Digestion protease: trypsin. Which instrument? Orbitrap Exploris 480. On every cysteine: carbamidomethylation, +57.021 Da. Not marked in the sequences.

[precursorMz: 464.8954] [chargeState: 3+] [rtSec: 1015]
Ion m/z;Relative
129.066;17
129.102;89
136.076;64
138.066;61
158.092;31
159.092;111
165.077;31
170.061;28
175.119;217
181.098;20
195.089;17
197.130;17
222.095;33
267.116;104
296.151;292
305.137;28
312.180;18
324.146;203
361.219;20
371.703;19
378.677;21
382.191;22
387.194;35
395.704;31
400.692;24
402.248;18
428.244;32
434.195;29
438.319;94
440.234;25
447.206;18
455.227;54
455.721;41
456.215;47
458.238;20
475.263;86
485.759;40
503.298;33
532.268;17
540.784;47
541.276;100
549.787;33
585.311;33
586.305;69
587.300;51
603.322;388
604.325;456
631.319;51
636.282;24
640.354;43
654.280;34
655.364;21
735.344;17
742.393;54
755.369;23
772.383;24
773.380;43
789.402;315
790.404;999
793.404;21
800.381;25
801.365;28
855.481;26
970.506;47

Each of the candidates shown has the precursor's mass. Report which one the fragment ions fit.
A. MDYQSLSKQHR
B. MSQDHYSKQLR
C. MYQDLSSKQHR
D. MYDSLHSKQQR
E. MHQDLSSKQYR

C. Looking at matched b and y ions, we get 7 for A, 2 for B, 12 for C, 3 for D and 2 for E.

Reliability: near certain
Fragment ions: {"y1": 175.119, "a2": 267.116, "y9-NH3²⁺": 541.276, "immonium Y": 136.076, "y6": 742.393, "y10²⁺": 631.319, "y9-H2O²⁺": 540.784, "y8": 970.506, "y8²⁺": 485.759, "y9²⁺": 549.787, "y7²⁺": 428.244, "y1-NH3": 158.092, "y7": 855.481, "y3": 440.234, "y5": 655.364, "y6²⁺": 371.703, "y2": 312.180}